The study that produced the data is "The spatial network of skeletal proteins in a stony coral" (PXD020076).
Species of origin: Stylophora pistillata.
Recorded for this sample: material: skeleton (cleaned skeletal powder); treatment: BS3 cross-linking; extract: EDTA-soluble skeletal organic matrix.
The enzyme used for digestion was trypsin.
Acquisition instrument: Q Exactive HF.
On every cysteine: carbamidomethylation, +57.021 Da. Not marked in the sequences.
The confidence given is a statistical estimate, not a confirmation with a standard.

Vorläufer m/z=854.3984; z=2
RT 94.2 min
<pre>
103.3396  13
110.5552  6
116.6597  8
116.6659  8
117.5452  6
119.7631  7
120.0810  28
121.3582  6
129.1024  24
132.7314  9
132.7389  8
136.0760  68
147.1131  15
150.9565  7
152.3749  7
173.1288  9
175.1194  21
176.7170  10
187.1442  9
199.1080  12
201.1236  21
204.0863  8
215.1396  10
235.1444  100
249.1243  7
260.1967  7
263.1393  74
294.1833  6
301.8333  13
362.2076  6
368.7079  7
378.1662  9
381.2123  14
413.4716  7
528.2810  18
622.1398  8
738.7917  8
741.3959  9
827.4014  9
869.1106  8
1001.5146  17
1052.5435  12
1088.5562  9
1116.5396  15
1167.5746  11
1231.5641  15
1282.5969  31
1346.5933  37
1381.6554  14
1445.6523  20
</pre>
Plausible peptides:
1) VYVDDS(+27.99)M(+15.99)INVFSFK (confidence 90%)
Modifications: formylation on S6 and oxidation on M7
Chemical formula: C78H114N16O25S
Calculated mass: 1706.7862 Da
Bonds covered: 10 of 13
Protein match: Protein kinase C-binding protein NELL2 (nell2, A0A2B4S1E1)
Measured neutral mass: 1706.782 Da
Residues the ladder does not order: V1-Y2, M7-I8, N9-V10
Explained peaks: y_1 at 147.1131, y_2 at 294.1833, y_3 at 381.2123, y_4 at 528.2810, y_6 at 741.3959, y_8 at 1001.5146, y_9 at 1116.5396, y_10 at 1231.5641, y_11 at 1346.5933, y_12 at 1445.6523, b_2 at 263.1393, b_3 at 362.2076, y_1-H2O at 129.1024, y_9-CH4SO at 1052.5435, y_10-CH4SO at 1167.5746, y_11-CH4SO at 1282.5969, y_12-CH4SO at 1381.6554, a_2 at 235.1444, internal YVD at 378.1662, F immonium at 120.0810, Y immonium at 136.0760